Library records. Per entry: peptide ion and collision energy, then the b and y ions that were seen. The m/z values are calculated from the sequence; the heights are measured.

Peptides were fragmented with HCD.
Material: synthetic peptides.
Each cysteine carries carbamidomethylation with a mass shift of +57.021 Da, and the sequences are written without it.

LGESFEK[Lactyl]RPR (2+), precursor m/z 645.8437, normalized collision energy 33
[1177.596]=0.068 [y9]
[1116.568]=0.054 [b9]
[1019.516]=0.300 [b8]
[991.532]=0.135 [y7]
[904.500]=0.093 [y6]
[863.415]=0.030 [b7]
[757.432]=0.078 [y5]
[663.298]=0.046 [b6]
[628.389]=0.250 [y4]
[589.302]=0.246 [y9++]
[560.791]=0.168 [y8++]
[534.256]=0.039 [b5]
[496.270]=1.000 [y7++]
[452.754]=0.100 [y6++]
[428.273]=0.070 [y3]
[387.187]=0.078 [b4]
[379.219]=0.025 [y5++]
[300.155]=0.173 [b3]
[272.172]=0.516 [y2]
[175.119]=0.350 [y1]
[171.113]=0.320 [b2]

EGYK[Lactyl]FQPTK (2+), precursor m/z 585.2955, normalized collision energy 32
[1040.541]=0.030 [y8]
[1023.478]=0.005 [b8]
[983.520]=0.055 [y7]
[922.430]=0.006 [b7]
[825.378]=0.018 [b6]
[820.456]=0.281 [y6]
[697.319]=0.009 [b5]
[620.340]=0.523 [y5]
[550.251]=0.043 [b4]
[520.774]=0.007 [y8++]
[492.263]=0.100 [y7++]
[473.272]=0.097 [y4]
[461.719]=0.004 [b7++]
[410.732]=0.053 [y6++]
[345.213]=1.000 [y3]
[248.160]=0.171 [y2]
[187.071]=0.095 [b2]
[147.113]=0.339 [y1]

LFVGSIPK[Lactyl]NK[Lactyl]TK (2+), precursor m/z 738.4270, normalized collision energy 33
[1215.694]=0.137 [y10]
[1116.626]=0.251 [y9]
[1059.604]=0.062 [y8]
[972.572]=0.078 [y7]
[859.488]=1.000 [y6]
[762.436]=0.039 [y5]
[562.320]=0.101 [y4]
[530.306]=0.004 [y8++]
[504.282]=0.021 [b5]
[486.790]=0.009 [y7++]
[448.277]=0.056 [y3]
[430.248]=0.107 [y6++]
[417.250]=0.012 [b4]
[360.228]=0.021 [b3]
[261.160]=0.369 [b2]
[248.160]=0.017 [y2]
[147.113]=0.023 [y1]

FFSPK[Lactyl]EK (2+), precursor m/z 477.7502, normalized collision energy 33
[807.425]=0.235 [y6]
[660.356]=1.000 [y5]
[573.324]=0.698 [y4]
[476.271]=0.273 [y3]
[295.144]=0.208 [b2]
[287.166]=0.104 [y4++]
[276.155]=0.100 [y2]
[147.113]=0.459 [y1]

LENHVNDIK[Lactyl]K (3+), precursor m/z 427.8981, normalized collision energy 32
[925.510]=0.081 [y7]
[822.374]=0.143 [b7]
[788.451]=0.293 [y6]
[689.383]=0.331 [y5]
[593.304]=0.035 [b5]
[584.801]=0.283 [y9++]
[575.340]=0.213 [y4]
[568.291]=0.039 [b9++]
[520.280]=0.364 [y8++]
[494.236]=0.123 [b4]
[463.259]=0.423 [y7++]
[460.313]=0.113 [y3]
[411.691]=0.108 [b7++]
[354.177]=0.079 [b6++]
[347.229]=0.483 [y2]
[297.156]=0.055 [b5++]
[247.622]=0.014 [b4++]
[243.134]=0.153 [b2]
[147.113]=1.000 [y1]

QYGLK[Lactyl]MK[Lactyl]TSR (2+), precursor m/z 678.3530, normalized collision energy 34
[1227.640]=0.093 [y9]
[1064.577]=1.000 [y8]
[1007.555]=0.149 [y7]
[894.471]=0.728 [y6]
[694.355]=0.828 [y5]
[662.351]=0.009 [b5]
[614.324]=0.031 [y9++]
[563.315]=0.345 [y4]
[504.281]=0.024 [y7++]
[462.235]=0.057 [b4]
[447.739]=0.098 [y6++]
[363.199]=0.219 [y3]
[349.151]=0.071 [b3]
[292.129]=0.069 [b2]
[262.151]=0.108 [y2]
[175.119]=0.102 [y1]

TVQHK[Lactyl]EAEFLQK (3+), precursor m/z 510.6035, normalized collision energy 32
[1201.621]=0.012 [y9]
[1142.548]=0.085 [b9]
[1064.562]=0.096 [y8]
[995.479]=0.130 [b8]
[866.437]=0.060 [b7]
[864.446]=0.106 [y7]
[795.400]=0.094 [b6]
[735.404]=0.330 [y6]
[714.878]=0.302 [y11++]
[665.344]=0.296 [y10++]
[664.366]=0.149 [y5]
[601.314]=0.238 [y9++]
[571.777]=0.067 [b9++]
[535.324]=0.277 [y4]
[532.785]=0.047 [y8++]
[498.243]=0.193 [b8++]
[466.241]=0.335 [b4]
[433.722]=0.087 [b7++]
[432.727]=0.078 [y7++]
[398.203]=0.095 [b6++]
[388.255]=0.255 [y3]
[333.682]=0.063 [b5++]
[275.171]=0.265 [y2]
[268.166]=0.033 [y4++]
[201.123]=1.000 [b2]
[147.113]=0.836 [y1]
[138.089]=0.014 [y2++]

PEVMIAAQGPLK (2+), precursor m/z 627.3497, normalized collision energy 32
[1156.639]=0.058 [y11]
[1027.597]=0.645 [y10]
[928.528]=0.330 [y9]
[797.488]=0.229 [y8]
[684.404]=0.361 [y7]
[613.367]=0.178 [y6]
[578.823]=0.087 [y11++]
[542.330]=0.147 [y5]
[457.212]=0.147 [b4]
[414.271]=0.093 [y4]
[357.250]=0.079 [y3]
[326.171]=1.000 [b3]
[260.197]=0.057 [y2]
[227.103]=0.827 [b2]
[147.113]=0.069 [y1]

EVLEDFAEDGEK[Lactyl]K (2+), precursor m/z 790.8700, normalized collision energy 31
[1434.627]=0.008 [b12]
[1352.622]=0.155 [y11]
[1239.538]=0.459 [y10]
[1110.495]=0.627 [y9]
[1105.468]=0.006 [b10]
[1048.447]=0.094 [b9]
[995.468]=0.439 [y8]
[848.400]=0.524 [y7]
[777.362]=0.285 [y6]
[726.349]=0.010 [y12++]
[676.814]=0.023 [y11++]
[648.320]=0.391 [y5]
[586.272]=0.086 [b5]
[533.293]=0.469 [y4]
[476.271]=0.081 [y3]
[389.185]=0.022 [y6++]
[347.229]=0.617 [y2]
[342.202]=0.226 [b3]
[229.118]=1.000 [b2]
[147.113]=0.522 [y1]

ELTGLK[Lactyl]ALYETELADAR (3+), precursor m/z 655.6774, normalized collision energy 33
[1251.622]=0.055 [y11]
[1180.584]=0.099 [y10]
[1067.500]=0.304 [y9]
[904.437]=0.346 [y8]
[898.524]=0.128 [b8]
[811.425]=0.027 [y14++]
[785.440]=0.182 [b7]
[775.394]=0.560 [y7]
[714.403]=0.045 [b6]
[674.347]=0.306 [y6]
[545.304]=0.526 [y5]
[514.287]=0.095 [b5]
[432.220]=0.374 [y4]
[401.203]=0.050 [b4]
[361.183]=0.165 [y3]
[344.182]=0.032 [b3]
[246.156]=1.000 [y2]
[243.134]=0.128 [b2]
[181.095]=0.023 [y3++]
[175.119]=0.221 [y1]

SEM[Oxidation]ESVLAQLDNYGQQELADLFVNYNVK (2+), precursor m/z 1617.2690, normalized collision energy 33
[1182.615]=0.448 [y10]
[996.551]=0.564 [y8]
[883.467]=0.486 [y7]
[736.399]=0.616 [y6]
[637.330]=1.000 [y5]
[523.287]=0.596 [y4]
[493.160]=0.277 [b4]
[364.117]=0.528 [b3]
[360.224]=0.283 [y3]

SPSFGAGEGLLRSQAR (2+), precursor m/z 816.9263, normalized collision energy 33
[903.421]=0.096 [b10]
[790.337]=0.106 [b9]
[733.315]=0.106 [b8]
[604.273]=0.129 [b7]
[547.251]=0.076 [b6]
[476.214]=0.137 [b5]
[272.124]=0.163 [b3]
[185.092]=0.074 [b2]
[175.119]=1.000 [y1]

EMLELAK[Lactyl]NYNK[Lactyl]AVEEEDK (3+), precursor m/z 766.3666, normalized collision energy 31
[1610.754]=0.022 [y12]
[1410.638]=0.081 [y11]
[1296.595]=0.028 [y10]
[1278.604]=0.023 [b10]
[1133.532]=0.094 [y9]
[1019.489]=0.151 [y8]
[1018.480]=0.032 [b16++]
[1001.497]=0.128 [b8]
[889.438]=0.015 [b14++]
[887.454]=0.097 [b7]
[841.399]=0.007 [y13++]
[819.373]=0.931 [y7]
[805.881]=0.041 [y12++]
[748.336]=1.000 [y6]
[739.863]=0.025 [b11++]
[705.823]=0.028 [y11++]
[687.338]=0.065 [b6]
[649.268]=0.375 [y5]
[648.801]=0.028 [y10++]
[616.301]=0.129 [b5]
[520.225]=0.360 [y4]
[510.248]=0.118 [y8++]
[503.217]=0.157 [b4]
[410.190]=0.048 [y7++]
[374.174]=0.355 [b3]
[262.140]=0.245 [y2]
[261.090]=0.340 [b2]
[147.113]=0.351 [y1]

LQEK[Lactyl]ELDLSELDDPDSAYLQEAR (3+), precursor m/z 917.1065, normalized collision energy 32
[1600.759]=0.011 [b13]
[1492.691]=0.078 [y13]
[1379.607]=0.215 [y12]
[1264.580]=0.171 [y11]
[1257.621]=0.041 [b10]
[1149.553]=1.000 [y10]
[1128.578]=0.021 [b9]
[1052.501]=0.182 [y9]
[1041.546]=0.361 [b8]
[950.439]=0.049 [b16++]
[937.474]=0.374 [y8]
[928.462]=0.559 [b7]
[850.442]=0.252 [y7]
[813.435]=0.218 [b6]
[800.883]=0.053 [b13++]
[779.405]=0.518 [y6]
[743.370]=0.161 [b12++]
[700.351]=0.118 [b5]
[685.856]=0.009 [b11++]
[616.341]=0.614 [y5]
[575.280]=0.244 [y10++]
[571.309]=0.232 [b4]
[521.277]=0.018 [b8++]
[503.257]=0.531 [y4]
[469.241]=0.068 [y8++]
[407.221]=0.089 [b6++]
[375.199]=0.241 [y3]
[371.193]=0.261 [b3]
[246.156]=0.306 [y2]
[242.150]=0.252 [b2]
[175.119]=0.990 [y1]